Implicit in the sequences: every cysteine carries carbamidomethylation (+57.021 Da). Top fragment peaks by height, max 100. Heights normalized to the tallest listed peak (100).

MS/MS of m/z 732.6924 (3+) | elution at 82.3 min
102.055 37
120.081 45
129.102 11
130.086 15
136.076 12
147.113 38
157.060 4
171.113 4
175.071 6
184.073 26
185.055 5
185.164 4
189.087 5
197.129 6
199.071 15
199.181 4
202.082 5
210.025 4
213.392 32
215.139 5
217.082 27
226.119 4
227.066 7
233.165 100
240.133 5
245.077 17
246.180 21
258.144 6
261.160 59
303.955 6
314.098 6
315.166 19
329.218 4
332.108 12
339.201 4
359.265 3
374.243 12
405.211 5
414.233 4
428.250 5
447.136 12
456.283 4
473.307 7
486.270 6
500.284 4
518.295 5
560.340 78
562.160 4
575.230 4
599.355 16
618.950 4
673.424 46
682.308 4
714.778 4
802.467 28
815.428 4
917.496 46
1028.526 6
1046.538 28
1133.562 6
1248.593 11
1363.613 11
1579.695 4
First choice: FIIGSVSEDN(deam)SEDEISNLVK
Chance of being right: 98%
Modified residues: deamidation on N10
Chemical formula: C94H150N22O38
Calculated monoisotopic mass: 2195.0481 Da
Precursor error: +3.3 ppm
Bond coverage: 16 of 19
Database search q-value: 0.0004
Protein: Acetyl-CoA carboxylase 1 (Acaca, Q5SWU9)
Residues: 19-38
Protein's organism: Mus musculus
Measured neutral mass: 2195.055 Da
Order not fixed by the main ion series: F1-I2, G4-S5, S7-E8
Fragment ions: 102.055 immonium E | 120.081 immonium F | 129.102 y1-H2O | 130.086 y1-NH3 | 147.113 y1 | 171.113 int(IG) | 184.073 int(SN-H2O) | 189.087 int(SE-CO) | 199.071 int(SE-H2O) | 202.082 int(SN) | 217.082 int(SE) | 227.066 int(ED-H2O) | 233.165 a2 | 240.133 int(IGS-H2O) | 245.077 int(ED) | 246.180 y2 | 258.144 int(IGS) | 261.160 b2 | 314.098 int(SED-H2O) | 315.166 int(ISN) | 332.108 int(SED) | 359.265 y3 | 374.243 b3 | 414.233 int(SNLV) | 428.250 int(ISNL) | 447.136 int(SEDN(deam)) | 456.283 y4-NH3 | 473.307 y4 | 500.284 b5-H2O | 518.295 b5 | 560.340 y5 | 599.355 b6-H2O | 673.424 y6 | 682.308 y12++ | 802.467 y7 | 815.428 b8-H2O | 917.496 y8 | 1028.526 y9-H2O | 1046.538 y9 | 1133.562 y10 | 1248.593 y11 | 1363.613 y12 | 1579.695 y14

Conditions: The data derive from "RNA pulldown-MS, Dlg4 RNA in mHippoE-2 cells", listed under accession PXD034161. The sample is from Mus musculus. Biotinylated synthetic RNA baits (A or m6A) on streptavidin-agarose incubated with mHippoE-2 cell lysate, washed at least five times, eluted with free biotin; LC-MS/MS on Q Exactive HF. Sample conditions: strain: mHippoE-2; material: hippocampal cell line lysate; extract: RNA pulldown, streptavidin-agarose, biotin elution. Protein cleavage by trypsin. The spectra were recorded on Q Exactive HF.